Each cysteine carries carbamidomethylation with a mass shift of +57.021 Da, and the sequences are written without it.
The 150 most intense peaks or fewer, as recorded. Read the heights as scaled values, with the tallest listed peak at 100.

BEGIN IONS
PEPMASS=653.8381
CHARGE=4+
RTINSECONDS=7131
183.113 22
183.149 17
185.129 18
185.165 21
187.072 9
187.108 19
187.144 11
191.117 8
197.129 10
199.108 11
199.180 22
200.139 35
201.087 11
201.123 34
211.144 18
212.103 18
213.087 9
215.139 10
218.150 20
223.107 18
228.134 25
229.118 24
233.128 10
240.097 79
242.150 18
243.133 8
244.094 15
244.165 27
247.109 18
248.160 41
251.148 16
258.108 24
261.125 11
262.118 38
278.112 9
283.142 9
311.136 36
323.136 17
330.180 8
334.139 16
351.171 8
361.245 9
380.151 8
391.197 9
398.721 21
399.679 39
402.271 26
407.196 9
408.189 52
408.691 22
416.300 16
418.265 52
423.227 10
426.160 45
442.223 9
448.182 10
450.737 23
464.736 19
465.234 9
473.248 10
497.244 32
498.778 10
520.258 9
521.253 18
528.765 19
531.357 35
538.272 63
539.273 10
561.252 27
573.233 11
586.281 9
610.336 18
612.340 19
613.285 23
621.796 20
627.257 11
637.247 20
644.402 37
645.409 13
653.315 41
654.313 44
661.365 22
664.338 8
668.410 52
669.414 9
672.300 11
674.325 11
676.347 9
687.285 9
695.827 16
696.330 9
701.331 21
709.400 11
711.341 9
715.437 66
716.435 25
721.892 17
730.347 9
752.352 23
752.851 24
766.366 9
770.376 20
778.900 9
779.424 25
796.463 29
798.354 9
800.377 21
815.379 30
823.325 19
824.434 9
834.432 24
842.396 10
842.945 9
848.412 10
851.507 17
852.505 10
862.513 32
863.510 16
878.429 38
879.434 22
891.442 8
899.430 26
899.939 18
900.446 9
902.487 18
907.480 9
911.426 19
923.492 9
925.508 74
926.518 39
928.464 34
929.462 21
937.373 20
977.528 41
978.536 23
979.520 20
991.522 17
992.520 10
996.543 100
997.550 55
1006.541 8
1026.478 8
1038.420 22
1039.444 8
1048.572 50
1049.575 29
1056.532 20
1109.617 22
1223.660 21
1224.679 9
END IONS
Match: KSNAHYNLQN[Deamidated]AFNLAEQHLGLTK
ID confidence: 80%
Precursor neutral mass: 2611.323 Da
Peaks accounted for:
199.11,b2-17
201.12,y4-17^2
248.16,y2
261.13,b5-17^2
330.18,b3
334.14,N[Deamidated]AF internal
351.17,b6^2
361.25,y3
391.20,YNL internal
399.68,b7-17^2
408.19,b7^2
408.69,b7^2 iso1
418.27,y4
448.18,N[Deamidated]AFN internal
464.74,b8^2
465.23,b8^2 iso1
498.78,y9^2
520.26,b5-18
521.25,b5-17
528.77,b9^2
531.36,y5
538.27,b5
539.27,b5 iso1
586.28,b10^2
612.34,y11^2
613.29,b11-17^2
621.80,b11^2
668.41,y6
669.41,y6 iso1
701.33,b6
752.35,b13^2
752.85,b13^2 iso1
778.90,y14^2
796.46,y7
798.35,b7-17
800.38,b14-17^2
815.38,b7
834.43,y15-17^2
842.95,y15^2
911.43,b8-17
925.51,y8
926.52,y8 iso1
928.46,b8
929.46,b8 iso1
979.52,y9-17
996.54,y9
997.55,y9 iso1
1056.53,b9
1109.62,y10
1223.66,y11

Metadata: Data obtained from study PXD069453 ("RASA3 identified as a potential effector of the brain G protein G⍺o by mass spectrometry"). The biological material was derived from Mus musculus. Conditions of this sample: material: whole brain lysate immunoprecipitate; treatment: anti-Gαo IP, GDP; dose: 100 µM nucleotide; extract: gel plug in-gel tryptic digest. Digestion protease: trypsin. Instrument for these spectra: Q Exactive Plus.